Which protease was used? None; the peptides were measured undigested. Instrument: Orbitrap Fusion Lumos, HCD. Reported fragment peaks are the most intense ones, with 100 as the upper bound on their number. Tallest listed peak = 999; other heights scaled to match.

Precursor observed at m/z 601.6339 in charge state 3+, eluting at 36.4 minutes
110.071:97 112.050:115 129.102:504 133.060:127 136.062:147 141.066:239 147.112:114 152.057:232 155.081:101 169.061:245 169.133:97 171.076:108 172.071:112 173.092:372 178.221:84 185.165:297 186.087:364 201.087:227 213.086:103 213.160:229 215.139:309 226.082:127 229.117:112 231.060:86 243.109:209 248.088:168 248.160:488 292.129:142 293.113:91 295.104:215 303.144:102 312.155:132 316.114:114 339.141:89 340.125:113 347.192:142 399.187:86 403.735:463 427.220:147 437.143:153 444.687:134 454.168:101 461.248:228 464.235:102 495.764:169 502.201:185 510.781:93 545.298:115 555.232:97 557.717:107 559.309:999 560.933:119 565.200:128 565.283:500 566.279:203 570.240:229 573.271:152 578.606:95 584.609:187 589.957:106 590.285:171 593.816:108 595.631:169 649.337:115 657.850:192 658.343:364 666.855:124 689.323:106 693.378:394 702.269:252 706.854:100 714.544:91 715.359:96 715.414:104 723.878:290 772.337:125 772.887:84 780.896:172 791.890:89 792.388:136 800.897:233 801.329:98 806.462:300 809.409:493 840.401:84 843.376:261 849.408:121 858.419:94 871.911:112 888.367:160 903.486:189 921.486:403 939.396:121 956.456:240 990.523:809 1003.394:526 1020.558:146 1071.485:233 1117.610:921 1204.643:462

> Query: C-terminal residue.
Lysine, written K.

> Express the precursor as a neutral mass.
The m/z less the proton mass (1.00728), all multiplied by 3, is 1801.880 Da.

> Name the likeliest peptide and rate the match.
ANGNNQSPVDIKTSETK, confident

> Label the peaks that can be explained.
129.102,y1-H2O
147.112,y1
169.061,b2-NH3
172.071,internal NG
186.087,b2
226.082,b3-NH3
229.117,internal DI
243.109,b3
248.160,y2
312.155,internal PVD
339.141,b4-H2O
340.125,b4-NH3
347.192,y6++
399.187,internal SPVD
403.735,y7++
454.168,b5-NH3
461.248,y8++
464.235,y4
510.781,y9++
559.309,y10++
565.283,y5
593.816,y11-H2O++
595.631,precursor-H2O+++
657.850,y12-H2O++
658.343,y12-NH3++
666.855,y12++
693.378,y6
715.359,y13-NH3++
723.878,y13++
780.896,y14++
800.897,y15-NH3++
806.462,y7
809.409,y15++
903.486,y8-H2O
921.486,y8
1020.558,y9
1117.610,y10
1204.643,y11

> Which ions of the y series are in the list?
y1, y2, y4, y5, y6, y7, y8, y9, y10, y11, y12, y13, y14 and y15.

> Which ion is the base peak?
m/z 559.309, ion y10++, the last 10 residues (PVDIKTSETK), charge 2+.